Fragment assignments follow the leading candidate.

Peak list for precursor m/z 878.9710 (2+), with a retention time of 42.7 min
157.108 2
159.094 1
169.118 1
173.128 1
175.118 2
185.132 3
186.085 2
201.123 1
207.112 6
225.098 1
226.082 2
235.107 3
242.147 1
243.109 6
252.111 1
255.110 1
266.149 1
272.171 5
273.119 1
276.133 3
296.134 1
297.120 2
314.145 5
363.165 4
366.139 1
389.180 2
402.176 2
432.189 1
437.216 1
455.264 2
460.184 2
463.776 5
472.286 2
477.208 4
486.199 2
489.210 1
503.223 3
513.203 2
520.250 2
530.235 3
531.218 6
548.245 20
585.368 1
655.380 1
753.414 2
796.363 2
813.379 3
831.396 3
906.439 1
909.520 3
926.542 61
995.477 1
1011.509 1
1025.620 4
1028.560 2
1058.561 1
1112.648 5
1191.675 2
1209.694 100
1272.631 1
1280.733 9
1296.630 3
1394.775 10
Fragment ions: 1209.69 -> y11; 926.54 -> y8; 548.25 -> b5; 1394.78 -> y13; 1280.73 -> y12; 531.22 -> b5-NH3; 207.11 -> a2; 243.11 -> int QN; 314.15 -> int QNA; 272.17 -> y2; 463.78 -> y8++; 1112.65 -> y10; 477.21 -> b4; 363.17 -> b3; 1025.62 -> y9; 235.11 -> b2; 831.40 -> b8; 909.52 -> y8-NH3; 813.38 -> b8-H2O; 530.24 -> b5-H2O; 276.13 -> int FQ; 186.09 -> int NA; 1191.68 -> y11-H2O; 175.12 -> y1; 472.29 -> y4; 520.25 -> a5; 460.18 -> b4-NH3; 157.11 -> y1-H2O; 455.26 -> y4-NH3; 753.41 -> y14-NH3++; 585.37 -> y5; 201.12 -> int LS; 655.38 -> int PPFLSL; 173.13 -> int LS-CO
Leading candidate: SFQNAPSVPPFLSLPR
Reliability: 99%
Modifications: none
Chemical formula: C82H125N21O22
Theoretical neutral mass: 1755.9308 Da
Mass error: -1.9 ppm
Bond coverage: 11 of 15
Precursor neutral mass: 1755.927 Da
Order not fixed by the main ion series: S1-F2, P9-F11, S13-L14

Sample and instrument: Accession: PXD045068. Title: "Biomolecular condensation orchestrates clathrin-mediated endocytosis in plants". The sample was sourced from Arabidopsis thaliana. Experimental condition: strain: PSB-D; material: cell suspension culture. Protease for the digest: trypsin. MS/MS acquired on Q Exactive.